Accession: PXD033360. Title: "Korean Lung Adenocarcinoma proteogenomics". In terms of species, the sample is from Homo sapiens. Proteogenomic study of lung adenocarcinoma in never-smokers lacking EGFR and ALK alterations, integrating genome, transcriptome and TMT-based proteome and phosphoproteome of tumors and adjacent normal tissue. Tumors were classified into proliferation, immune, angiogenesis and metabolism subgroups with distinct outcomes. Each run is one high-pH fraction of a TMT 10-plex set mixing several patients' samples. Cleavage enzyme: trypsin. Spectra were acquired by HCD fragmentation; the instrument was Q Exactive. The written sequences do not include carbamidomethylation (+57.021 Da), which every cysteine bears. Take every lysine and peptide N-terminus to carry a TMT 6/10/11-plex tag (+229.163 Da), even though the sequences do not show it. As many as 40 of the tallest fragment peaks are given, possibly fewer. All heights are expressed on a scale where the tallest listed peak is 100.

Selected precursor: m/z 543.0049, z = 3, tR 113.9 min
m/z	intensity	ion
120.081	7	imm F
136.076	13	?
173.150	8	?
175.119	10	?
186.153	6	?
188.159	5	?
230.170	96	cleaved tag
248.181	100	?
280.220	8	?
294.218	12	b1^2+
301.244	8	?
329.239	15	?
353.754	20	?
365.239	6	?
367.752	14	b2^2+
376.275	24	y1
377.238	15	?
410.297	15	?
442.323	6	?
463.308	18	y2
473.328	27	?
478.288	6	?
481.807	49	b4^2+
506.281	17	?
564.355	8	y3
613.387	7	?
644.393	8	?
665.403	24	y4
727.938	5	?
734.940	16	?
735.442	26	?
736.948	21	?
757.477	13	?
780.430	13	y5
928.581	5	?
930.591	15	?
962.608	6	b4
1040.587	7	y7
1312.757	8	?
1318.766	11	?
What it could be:
  KFIDTTSK, 99%
Molecular formula: C66[13C]12H130N13[15N]3O20; Monoisotopic mass: 1625.9961 Da; Precursor error: -2.0 ppm; Intensity explained: 40%; Bonds covered: 7 of 7; Precursor neutral mass: 1625.993 Da; Peptide ends: one end was not made by the enzyme; Residues whose order the peaks leave open: none